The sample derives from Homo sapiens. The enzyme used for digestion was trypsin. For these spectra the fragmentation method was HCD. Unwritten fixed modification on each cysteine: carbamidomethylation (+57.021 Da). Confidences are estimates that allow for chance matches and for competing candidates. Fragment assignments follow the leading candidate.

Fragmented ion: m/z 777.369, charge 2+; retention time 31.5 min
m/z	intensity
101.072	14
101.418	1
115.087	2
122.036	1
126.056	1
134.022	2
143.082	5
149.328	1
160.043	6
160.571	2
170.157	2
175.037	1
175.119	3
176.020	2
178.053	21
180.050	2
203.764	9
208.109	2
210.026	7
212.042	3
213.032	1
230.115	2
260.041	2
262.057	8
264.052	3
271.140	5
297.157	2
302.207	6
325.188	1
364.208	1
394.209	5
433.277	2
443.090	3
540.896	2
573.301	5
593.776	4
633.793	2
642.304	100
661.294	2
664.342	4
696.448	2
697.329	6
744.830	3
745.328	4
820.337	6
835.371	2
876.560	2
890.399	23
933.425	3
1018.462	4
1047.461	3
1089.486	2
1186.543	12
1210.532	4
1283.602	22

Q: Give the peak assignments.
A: 175.119 (y1), 890.399 (y7), 1018.462 (y8), 1089.486 (y9), 1186.543 (y10), 593.776 (y10++), 1283.602 (y11), 642.304 (y11++), 143.082 (b2), 271.140 (b3), 664.342 (b7), 633.793 (y11-NH3++), 115.087 (a2), 297.157 (internal AQP), 394.209 (internal AQPP), 101.072 (immonium Q)

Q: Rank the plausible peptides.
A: AAQPPAQPCQLCGR
Confidence: 99%

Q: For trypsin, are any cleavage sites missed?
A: Count: 0.